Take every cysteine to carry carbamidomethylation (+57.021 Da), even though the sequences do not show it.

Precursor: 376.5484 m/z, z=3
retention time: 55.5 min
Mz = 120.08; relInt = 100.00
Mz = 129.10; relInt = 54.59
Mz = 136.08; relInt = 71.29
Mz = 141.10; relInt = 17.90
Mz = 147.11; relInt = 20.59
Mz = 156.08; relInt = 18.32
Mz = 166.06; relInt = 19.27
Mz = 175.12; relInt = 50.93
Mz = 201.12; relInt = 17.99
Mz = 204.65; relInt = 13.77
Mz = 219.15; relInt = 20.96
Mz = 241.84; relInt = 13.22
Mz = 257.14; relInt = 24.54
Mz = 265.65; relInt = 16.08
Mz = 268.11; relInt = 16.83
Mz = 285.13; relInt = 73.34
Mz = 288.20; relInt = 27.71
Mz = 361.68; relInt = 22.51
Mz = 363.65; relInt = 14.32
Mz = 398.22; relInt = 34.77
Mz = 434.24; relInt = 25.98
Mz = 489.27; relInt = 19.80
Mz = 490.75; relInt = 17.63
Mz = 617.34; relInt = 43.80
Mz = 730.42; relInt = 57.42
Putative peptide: LFHLQSNLR, probability 99%
Mods: none; Molecular formula: C51H82N16O13; Share of listed intensity explained: 56%; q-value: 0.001; Source protein: Lytic transglycosylase (Rmet_3099, Q1LIQ5); Protein positions: 153-161; Residues the ladder does not order: L1-F2, S6-N7
Assignments:
Mz = 120.08; relInt = 100.00; annotation = immonium F
Mz = 129.10; relInt = 54.59; annotation = unknown
Mz = 136.08; relInt = 71.29; annotation = unknown
Mz = 141.10; relInt = 17.90; annotation = unknown
Mz = 147.11; relInt = 20.59; annotation = unknown
Mz = 156.08; relInt = 18.32; annotation = unknown
Mz = 166.06; relInt = 19.27; annotation = unknown
Mz = 175.12; relInt = 50.93; annotation = y1
Mz = 201.12; relInt = 17.99; annotation = unknown
Mz = 204.65; relInt = 13.77; annotation = unknown
Mz = 219.15; relInt = 20.96; annotation = unknown
Mz = 241.84; relInt = 13.22; annotation = unknown
Mz = 257.14; relInt = 24.54; annotation = internal FH-CO
Mz = 265.65; relInt = 16.08; annotation = unknown
Mz = 268.11; relInt = 16.83; annotation = unknown
Mz = 285.13; relInt = 73.34; annotation = internal FH
Mz = 288.20; relInt = 27.71; annotation = y2
Mz = 361.68; relInt = 22.51; annotation = unknown
Mz = 363.65; relInt = 14.32; annotation = unknown
Mz = 398.22; relInt = 34.77; annotation = b3
Mz = 434.24; relInt = 25.98; annotation = y7^2
Mz = 489.27; relInt = 19.80; annotation = y4
Mz = 490.75; relInt = 17.63; annotation = unknown
Mz = 617.34; relInt = 43.80; annotation = y5
Mz = 730.42; relInt = 57.42; annotation = y6

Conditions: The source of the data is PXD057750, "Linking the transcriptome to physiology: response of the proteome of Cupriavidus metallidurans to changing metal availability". The sample was obtained from Cupriavidus metallidurans CH34. Sample details: medium: Tris-buffered mineral salt medium with sodium gluconate. The peptides come from proteins digested with trypsin. Setup: Orbitrap Exploris 480, HCD.